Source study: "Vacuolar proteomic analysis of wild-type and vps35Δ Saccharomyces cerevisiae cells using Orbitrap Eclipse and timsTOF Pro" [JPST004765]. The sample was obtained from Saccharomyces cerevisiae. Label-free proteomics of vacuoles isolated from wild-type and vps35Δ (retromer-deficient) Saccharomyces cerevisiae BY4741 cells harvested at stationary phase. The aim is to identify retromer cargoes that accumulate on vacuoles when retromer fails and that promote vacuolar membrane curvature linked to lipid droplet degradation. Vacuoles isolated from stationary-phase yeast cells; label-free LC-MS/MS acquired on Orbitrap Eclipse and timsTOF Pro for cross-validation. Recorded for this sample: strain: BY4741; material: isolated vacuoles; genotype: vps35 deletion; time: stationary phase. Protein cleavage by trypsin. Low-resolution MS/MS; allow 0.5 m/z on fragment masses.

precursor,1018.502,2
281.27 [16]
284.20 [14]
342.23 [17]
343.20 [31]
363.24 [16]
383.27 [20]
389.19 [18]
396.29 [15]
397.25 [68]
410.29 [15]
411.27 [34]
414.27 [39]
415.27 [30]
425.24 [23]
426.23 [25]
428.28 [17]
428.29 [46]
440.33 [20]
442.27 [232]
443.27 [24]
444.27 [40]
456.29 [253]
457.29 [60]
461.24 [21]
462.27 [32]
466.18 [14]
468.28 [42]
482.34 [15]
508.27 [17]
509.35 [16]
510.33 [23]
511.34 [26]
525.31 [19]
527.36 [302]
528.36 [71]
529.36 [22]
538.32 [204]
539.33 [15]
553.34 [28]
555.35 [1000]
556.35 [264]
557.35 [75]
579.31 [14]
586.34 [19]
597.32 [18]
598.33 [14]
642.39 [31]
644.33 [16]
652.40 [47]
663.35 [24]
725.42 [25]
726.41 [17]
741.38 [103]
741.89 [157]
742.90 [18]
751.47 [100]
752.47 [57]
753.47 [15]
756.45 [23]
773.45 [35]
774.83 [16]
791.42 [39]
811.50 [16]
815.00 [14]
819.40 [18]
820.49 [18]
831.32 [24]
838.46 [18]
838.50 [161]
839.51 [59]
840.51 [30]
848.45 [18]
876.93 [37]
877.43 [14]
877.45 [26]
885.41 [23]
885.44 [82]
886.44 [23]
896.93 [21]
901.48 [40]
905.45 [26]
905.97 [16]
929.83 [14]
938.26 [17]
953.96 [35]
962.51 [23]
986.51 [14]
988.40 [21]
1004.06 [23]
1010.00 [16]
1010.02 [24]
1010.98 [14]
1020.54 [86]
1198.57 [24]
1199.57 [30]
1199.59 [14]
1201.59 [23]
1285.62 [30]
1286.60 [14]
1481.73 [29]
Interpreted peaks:
428.29,a4
444.27,y4-18
456.29,b4
457.29,b4 M+1
462.27,y4
527.36,a5
538.32,b5-17
539.33,b5-17 M+1
555.35,b5
556.35,b5 M+1
652.40,b6
741.38,y13^2
751.47,b7
752.47,b7 M+1
838.50,b8
839.51,b8 M+1
885.44,y7
886.44,y7 M+1
905.45,y16^2
1198.57,y10
1285.62,y11
1286.60,y11 M+1
1481.73,y13
Leading candidate: ILDNVPVSPSEPYYEASR [firm, 99%]
Modifications: none | Chemical formula: C91H138N22O31 | Explained intensity: 57% | Bond coverage: 8 of 17 | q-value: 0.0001 | Source protein: Periplasmic acid trehalase ATH1 (ATH1, P48016) | Location: 1129-1146 | Organism: Saccharomyces cerevisiae | Observed mass: 2034.989 Da